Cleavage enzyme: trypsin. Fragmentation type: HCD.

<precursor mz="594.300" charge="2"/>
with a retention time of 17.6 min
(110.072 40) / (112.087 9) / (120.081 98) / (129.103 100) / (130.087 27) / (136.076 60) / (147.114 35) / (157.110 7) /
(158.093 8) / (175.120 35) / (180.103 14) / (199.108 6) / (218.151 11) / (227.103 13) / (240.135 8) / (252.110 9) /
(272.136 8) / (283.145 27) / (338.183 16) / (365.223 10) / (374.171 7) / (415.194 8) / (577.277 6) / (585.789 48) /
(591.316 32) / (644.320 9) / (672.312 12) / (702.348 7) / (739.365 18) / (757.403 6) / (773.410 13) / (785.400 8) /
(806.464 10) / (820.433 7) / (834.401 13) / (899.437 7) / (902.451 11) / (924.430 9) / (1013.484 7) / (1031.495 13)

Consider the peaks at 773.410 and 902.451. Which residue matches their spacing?
Observed difference: 129.041. Matching residue: glutamate (E). Residue mass: 129.043.

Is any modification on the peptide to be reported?
No, there is none to report.

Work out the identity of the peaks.
112.087 immonium R-NH3
157.110 y1-H2O
158.093 y1-NH3
175.120 y1
272.136 y2-NH3
415.194 b3
585.789 prec-NH3++
644.320 a5
672.312 b5
757.403 a6
773.410 y6
785.400 b6
899.437 b7
902.451 y7
1013.484 b8
1031.495 y8

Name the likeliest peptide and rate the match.
  REEWALNNR - 99%